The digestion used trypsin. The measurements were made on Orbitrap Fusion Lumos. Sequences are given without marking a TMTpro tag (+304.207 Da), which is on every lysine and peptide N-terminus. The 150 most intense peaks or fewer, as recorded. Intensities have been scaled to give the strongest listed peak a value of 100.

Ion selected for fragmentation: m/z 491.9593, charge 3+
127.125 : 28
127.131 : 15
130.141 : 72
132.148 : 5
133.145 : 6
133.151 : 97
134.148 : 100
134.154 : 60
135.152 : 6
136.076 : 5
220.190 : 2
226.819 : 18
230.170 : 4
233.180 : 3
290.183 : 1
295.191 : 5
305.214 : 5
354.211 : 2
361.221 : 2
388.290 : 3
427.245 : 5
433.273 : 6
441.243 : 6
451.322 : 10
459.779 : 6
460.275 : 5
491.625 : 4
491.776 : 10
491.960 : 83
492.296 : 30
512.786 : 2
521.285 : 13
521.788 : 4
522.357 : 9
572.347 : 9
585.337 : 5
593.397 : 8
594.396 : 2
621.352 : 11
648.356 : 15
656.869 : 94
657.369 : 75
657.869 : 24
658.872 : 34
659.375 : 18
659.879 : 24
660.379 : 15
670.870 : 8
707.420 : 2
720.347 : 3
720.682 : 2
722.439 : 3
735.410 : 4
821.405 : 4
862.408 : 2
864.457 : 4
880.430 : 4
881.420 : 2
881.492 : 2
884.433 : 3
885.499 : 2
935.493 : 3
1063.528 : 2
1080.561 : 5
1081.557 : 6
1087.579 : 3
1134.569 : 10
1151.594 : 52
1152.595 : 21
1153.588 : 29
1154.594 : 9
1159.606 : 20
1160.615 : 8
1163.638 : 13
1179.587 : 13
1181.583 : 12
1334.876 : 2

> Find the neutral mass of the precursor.
Take the m/z, subtract 1.00728, multiply what remains by 3, and you get 1472.856 Da.

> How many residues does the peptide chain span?
It contains 7 residues.

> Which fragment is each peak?
451.322 y1
522.357 y2
593.397 y3
722.439 y4
885.499 y5
433.273 b1
295.191 b2^2
881.492 b4
441.243 b4^2
512.786 y6-NH3^2
572.347 b2-NH3
735.410 b3-NH3
864.457 b4-NH3
935.493 b5-NH3
491.960 precursor^3
136.076 imm. Y
305.214 whole tag
127.125 reporter ion
127.131 reporter ion
130.141 reporter ion
132.148 reporter ion
133.145 reporter ion
133.151 reporter ion
134.148 reporter ion
134.154 reporter ion
135.152 reporter ion
492.296 precursor^3 iso1
594.396 y3 iso1

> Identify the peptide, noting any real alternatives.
{"QRYEAAK": 0.99}

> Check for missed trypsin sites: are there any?
1; cleavage was missed after R2.

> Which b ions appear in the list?
b1, b2 and b4.

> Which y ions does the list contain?
y1, y2, y3, y4 and y5.

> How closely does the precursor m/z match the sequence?
Error -2.4 ppm vs. calculated m/z 491.9605.